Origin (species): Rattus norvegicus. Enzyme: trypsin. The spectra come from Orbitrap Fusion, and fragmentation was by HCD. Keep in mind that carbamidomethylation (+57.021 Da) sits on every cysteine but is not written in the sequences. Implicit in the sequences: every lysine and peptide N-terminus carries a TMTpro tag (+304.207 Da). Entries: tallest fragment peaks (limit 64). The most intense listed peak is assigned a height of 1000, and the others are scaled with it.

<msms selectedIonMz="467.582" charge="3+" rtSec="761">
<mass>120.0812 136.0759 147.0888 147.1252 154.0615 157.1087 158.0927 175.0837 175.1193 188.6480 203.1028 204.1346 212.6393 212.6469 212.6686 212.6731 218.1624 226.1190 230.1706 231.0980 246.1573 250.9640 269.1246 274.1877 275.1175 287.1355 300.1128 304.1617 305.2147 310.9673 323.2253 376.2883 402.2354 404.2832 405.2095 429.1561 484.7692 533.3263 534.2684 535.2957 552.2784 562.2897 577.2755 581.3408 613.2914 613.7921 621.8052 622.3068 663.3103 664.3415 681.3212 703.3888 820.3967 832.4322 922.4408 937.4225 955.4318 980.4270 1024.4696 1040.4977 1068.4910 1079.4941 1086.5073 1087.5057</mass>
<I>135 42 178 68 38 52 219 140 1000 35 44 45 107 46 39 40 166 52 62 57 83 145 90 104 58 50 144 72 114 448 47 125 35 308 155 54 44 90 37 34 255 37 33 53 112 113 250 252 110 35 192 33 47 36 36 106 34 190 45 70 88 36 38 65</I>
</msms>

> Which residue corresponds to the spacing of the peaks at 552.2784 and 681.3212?
The peaks are 129.0428 apart, matching glutamate (E) with residue mass 129.0426.

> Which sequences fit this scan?
VCREFTER
Confidence: 99%
Could also be: none close

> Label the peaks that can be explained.
F immonium: 120.08
y1-H2O: 157.11
y1-NH3: 158.09
y1: 175.12
int(TE-CO): 203.10
int(TE): 231.10
y2-NH3: 287.14
y2: 304.16
whole tag: 305.21
a1: 376.29
b1: 404.28
y3: 405.21
y4-H2O: 534.27
y4: 552.28
y5-H2O: 663.31
y5: 681.32
b3-NH3: 703.39
y6-NH3: 820.40
b4-NH3: 832.43
y7-NH3: 980.43

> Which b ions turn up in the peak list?
b1.